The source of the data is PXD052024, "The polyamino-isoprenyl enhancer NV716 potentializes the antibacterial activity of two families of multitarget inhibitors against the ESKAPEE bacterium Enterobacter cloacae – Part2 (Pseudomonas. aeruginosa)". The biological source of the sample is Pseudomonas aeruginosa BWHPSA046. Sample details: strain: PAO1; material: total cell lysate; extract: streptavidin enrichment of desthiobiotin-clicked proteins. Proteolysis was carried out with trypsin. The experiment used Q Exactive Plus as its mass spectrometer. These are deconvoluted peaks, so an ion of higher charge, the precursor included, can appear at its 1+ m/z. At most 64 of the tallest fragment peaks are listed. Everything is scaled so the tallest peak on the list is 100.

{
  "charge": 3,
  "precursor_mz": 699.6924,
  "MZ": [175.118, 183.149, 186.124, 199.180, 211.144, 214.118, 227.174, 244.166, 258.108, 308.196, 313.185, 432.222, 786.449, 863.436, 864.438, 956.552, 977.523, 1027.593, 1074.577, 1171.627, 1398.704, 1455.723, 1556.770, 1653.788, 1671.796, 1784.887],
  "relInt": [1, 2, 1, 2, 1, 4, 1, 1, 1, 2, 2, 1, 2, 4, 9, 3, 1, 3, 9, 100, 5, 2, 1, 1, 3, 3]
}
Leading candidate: VNVIDTPGH[Carbamidomethyl]VDFTIEVER (15%) / VNVIDTPGHVDFTIEVE[Carbamidomethyl]R (10%) / VNVIDTPGHVDFTIE[Carbamidomethyl]VER (10%) / VNVIDTPGHVD[Carbamidomethyl]FTIEVER (5%) / another sequence or form (60%)
Precursor neutral mass: 2096.055 Da
Fragment ions under the best match:
175.118	y1
1455.723	y12
1556.770	y13
1671.796	y14
1784.887	y15
214.118	b2
313.185	b3
1653.788	y14-H2O
186.124	a2